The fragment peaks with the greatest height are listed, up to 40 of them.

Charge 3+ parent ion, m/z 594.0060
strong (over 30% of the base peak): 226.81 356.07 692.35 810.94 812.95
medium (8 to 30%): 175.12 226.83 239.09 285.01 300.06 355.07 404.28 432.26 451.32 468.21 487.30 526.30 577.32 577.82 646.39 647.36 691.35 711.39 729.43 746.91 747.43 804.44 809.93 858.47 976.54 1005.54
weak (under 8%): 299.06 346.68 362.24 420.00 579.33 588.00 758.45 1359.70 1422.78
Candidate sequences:
1. [TMTpro]-VTNRFEIEQAIR (confidence 99%)
Chemical formula: C72[13C]7H131N21[15N]2O23
Error: -0.1 ppm
Bonds covered: 8 of 11
Stretches of unproven order: T2-R4, I7-E8
Explained peaks:
y(1): 175.12
b(1): 404.28
y(4): 487.30
b(6)²⁺: 526.30
parent-H2O³⁺: 588.00
b(8)²⁺: 647.36
b(9)²⁺: 711.39
y(6): 729.43
b(10)²⁺: 746.91
b(4)-NH3: 758.45
y(7): 858.47
y(8): 1005.54
y(11)-NH3: 1359.70

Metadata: Digestion protease: trypsin. The instrument was Orbitrap Fusion Lumos.